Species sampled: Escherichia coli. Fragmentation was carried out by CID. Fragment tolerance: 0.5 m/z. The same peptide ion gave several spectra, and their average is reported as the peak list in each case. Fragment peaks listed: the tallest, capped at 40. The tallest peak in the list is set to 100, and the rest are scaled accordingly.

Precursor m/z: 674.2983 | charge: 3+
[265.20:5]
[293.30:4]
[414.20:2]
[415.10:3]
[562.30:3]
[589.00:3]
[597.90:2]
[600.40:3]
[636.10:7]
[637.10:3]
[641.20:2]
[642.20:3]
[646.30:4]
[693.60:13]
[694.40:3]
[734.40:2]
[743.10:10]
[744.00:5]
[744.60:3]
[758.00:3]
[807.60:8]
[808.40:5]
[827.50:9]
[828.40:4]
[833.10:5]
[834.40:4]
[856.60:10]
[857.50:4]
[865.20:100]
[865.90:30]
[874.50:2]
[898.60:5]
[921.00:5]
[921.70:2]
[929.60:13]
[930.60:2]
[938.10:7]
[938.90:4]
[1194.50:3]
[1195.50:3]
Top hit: YEDEVDRESAYEM(+15.99)LQK
Est. probability: 99%
PTMs: oxidation on M13
Molecular formula: C85H129N21O34S
Calculated mass: 2019.8732 Da
Explained intensity: 58%
Source protein: Uncharacterized protein YjgR (yjgR, P39342)
Species: Escherichia coli
Residues the ladder does not order: Y1-E2, R7-S9, Y11-Q15
Ions assigned: 827.50: y6, 898.60: y7, 636.10: y10²⁺, 693.60: y11²⁺, 743.10: y12²⁺, 807.60: y13²⁺, 865.20: y14²⁺, 293.30: b2, 562.30: b9²⁺, 1194.50: b10, 597.90: b10²⁺, 938.10: b15²⁺, 265.20: a2, 828.40: y6 iso1